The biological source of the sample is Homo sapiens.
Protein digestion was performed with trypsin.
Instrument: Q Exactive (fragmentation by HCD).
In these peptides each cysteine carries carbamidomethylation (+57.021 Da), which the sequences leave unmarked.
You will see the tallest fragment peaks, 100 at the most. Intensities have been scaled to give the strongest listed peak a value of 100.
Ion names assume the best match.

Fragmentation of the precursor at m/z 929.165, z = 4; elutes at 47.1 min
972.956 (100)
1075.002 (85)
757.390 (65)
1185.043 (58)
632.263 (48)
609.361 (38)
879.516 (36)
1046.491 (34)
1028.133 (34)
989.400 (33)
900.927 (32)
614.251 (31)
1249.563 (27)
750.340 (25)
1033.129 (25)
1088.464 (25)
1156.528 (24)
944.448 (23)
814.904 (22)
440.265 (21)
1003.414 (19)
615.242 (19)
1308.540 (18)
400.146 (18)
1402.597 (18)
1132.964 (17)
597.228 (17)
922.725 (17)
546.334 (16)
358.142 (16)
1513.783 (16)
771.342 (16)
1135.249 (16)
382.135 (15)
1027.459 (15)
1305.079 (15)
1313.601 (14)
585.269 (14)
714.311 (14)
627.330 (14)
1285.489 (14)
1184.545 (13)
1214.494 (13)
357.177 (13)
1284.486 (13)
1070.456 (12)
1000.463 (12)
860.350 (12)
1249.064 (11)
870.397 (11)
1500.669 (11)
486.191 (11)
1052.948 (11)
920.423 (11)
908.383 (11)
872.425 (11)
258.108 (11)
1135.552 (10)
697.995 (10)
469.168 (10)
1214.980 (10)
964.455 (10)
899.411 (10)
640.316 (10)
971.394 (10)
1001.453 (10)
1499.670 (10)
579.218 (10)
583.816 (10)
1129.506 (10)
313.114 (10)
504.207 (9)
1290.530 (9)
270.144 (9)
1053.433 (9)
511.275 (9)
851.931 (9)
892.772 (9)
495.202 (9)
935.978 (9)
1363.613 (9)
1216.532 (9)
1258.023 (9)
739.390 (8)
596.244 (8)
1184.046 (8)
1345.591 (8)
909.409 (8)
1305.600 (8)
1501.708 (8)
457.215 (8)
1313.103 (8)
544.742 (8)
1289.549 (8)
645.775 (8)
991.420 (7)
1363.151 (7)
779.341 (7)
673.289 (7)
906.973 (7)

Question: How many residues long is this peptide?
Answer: The peptide is 36 residues long.

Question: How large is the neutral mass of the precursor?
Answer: First m/z − 1.00728, then × 4: 3712.631 Da.

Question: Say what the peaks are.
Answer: 258.108 int(QE) | 313.114 b4-NH3 | 357.177 int(EVQ) | 358.142 int(PME) | 400.146 b5-NH3 | 440.265 y8^2 | 457.215 int(PMEV) | 486.191 b6-H2O | 504.207 b6 | 546.334 y5 | 583.816 y11^2 | 585.269 int(PMEVQ) | 614.251 b7-H2O | 615.242 b7-NH3 | 627.330 y12^2 | 632.263 b7 | 697.995 y20^3 | 714.311 int(PMEVQE) | 757.390 y14^2 | 771.342 y22^3 | 814.904 y15^2 | 860.350 b9 | 872.425 y16^2 | 879.516 y8 | 900.927 y17^2 | 944.448 y18^2 | 964.455 y19-NH3^2 | 971.394 b10-H2O | 972.956 y19^2 | 989.400 b10 | 1028.133 y29^3 | 1046.491 y20^2 | 1070.456 b11-H2O | 1075.002 y21^2 | 1088.464 b11 | 1156.528 y22^2 | 1185.043 y23^2 | 1216.532 b12 | 1249.563 y24^2 | 1305.079 y25-NH3^2 | 1313.601 y25^2 | 1345.591 b13 | 1363.151 y26^2 | 1402.597 b14 | 1513.783 y14

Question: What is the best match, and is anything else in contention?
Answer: QGSGSSQPMEVQEGYGFGSGDDPYSSAEPHVSGVKR (99%)

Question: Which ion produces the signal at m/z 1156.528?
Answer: m/z 1156.528 represents y22^2, namely the last 22 residues (YGFGSGDDPYSSAEPHVSGVKR), charge 2+.

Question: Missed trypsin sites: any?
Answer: The missed-cleavage count is 1, with no cut after K35.

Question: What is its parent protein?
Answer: Transcription intermediary factor 1-beta (TRIM28, Q13263), residues 435 to 470.